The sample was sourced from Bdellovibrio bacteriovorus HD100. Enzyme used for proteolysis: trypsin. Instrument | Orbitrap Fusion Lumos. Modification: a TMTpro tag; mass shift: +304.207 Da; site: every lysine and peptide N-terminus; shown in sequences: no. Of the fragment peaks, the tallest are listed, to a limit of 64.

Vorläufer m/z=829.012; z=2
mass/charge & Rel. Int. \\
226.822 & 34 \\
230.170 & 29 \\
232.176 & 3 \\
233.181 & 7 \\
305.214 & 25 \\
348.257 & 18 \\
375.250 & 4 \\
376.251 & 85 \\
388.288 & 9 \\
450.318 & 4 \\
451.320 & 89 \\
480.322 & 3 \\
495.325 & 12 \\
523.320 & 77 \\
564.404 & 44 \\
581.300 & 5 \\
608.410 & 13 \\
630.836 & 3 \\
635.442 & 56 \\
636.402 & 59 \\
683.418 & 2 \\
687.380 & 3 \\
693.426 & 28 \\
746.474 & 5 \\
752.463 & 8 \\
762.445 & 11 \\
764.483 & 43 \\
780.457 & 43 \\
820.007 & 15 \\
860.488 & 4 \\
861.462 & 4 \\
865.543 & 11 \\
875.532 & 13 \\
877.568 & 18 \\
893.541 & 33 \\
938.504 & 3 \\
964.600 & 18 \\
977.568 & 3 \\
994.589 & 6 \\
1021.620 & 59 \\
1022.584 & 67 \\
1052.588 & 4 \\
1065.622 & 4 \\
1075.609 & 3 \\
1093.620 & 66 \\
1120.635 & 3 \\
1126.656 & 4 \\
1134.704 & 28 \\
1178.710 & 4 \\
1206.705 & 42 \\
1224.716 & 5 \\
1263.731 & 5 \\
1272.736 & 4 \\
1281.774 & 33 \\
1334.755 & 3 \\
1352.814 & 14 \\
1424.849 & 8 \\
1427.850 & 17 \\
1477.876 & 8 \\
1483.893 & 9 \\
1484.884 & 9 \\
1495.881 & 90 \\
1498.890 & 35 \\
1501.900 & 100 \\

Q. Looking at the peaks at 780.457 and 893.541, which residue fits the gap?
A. The interval measures 113.084 and matches leucine or isoleucine (L/I), residue mass 113.084.

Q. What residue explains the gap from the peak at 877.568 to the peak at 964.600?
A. A difference of 87.032 is observed; it matches serine (S), residue mass 87.032.

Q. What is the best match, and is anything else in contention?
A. {"AFLGSLEALK": "99%"}

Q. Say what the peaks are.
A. 305.21 = cleaved tag | 348.26 = a1 | 376.25 = b1 | 451.32 = y1 | 495.33 = a2 | 523.32 = b2 | 564.40 = y2 | 608.41 = a3 | 635.44 = y3 | 636.40 = b3 | 693.43 = b4 | 746.47 = y4-18 | 752.46 = a5 | 762.45 = b5-18 | 764.48 = y4 | 780.46 = b5 | 820.01 = precursor-18(2+) | 865.54 = a6 | 875.53 = b6-18 | 877.57 = y5 | 893.54 = b6 | 964.60 = y6 | 994.59 = a7 | 1021.62 = y7 | 1022.58 = b7 | 1065.62 = a8 | 1075.61 = b8-18 | 1093.62 = b8 | 1134.70 = y8 | 1178.71 = a9 | 1206.71 = b9 | 1281.77 = y9